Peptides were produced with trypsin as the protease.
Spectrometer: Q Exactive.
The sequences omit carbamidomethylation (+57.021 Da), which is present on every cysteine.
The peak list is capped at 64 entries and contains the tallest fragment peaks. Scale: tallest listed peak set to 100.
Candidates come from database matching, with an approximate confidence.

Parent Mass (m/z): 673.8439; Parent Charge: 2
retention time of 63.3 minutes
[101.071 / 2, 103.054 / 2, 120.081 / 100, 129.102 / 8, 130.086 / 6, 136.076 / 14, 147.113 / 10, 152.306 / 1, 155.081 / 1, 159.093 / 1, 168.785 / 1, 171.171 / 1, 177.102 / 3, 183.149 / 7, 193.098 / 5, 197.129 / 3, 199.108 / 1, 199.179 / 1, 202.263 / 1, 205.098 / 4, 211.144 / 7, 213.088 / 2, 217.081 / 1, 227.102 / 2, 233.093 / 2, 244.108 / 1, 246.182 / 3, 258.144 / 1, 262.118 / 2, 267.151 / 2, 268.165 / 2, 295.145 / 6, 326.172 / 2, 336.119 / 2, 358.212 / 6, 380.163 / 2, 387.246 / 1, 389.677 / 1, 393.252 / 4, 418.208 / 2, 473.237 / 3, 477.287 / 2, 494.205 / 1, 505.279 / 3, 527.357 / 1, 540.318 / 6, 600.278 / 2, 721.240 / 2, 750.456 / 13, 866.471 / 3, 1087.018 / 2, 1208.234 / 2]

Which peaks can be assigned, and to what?
y1+ at 147.113, y2+ at 246.182, y3+ at 393.252, y4+ at 540.318, y6+ at 750.456, b3+ at 262.118, y1-H2O+ at 129.102, y1-NH3+ at 130.086, b3-H2O+ at 244.108, internal-GF-CO at 177.102, internal-PI-CO at 183.149, internal-GF at 205.098, internal-PI at 211.144, internal-DP at 213.088, internal-FF-CO at 267.151, internal-FF at 295.145, internal-DPI at 326.172, internal-GYD at 336.119, internal-PIF at 358.212, internal-DPIF at 473.237, internal-PIFF at 505.279, imm. F at 120.081, imm. Y at 136.076

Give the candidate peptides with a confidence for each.
GGFGYDPIFFVK - 99%

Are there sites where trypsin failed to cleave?
The peptide contains none.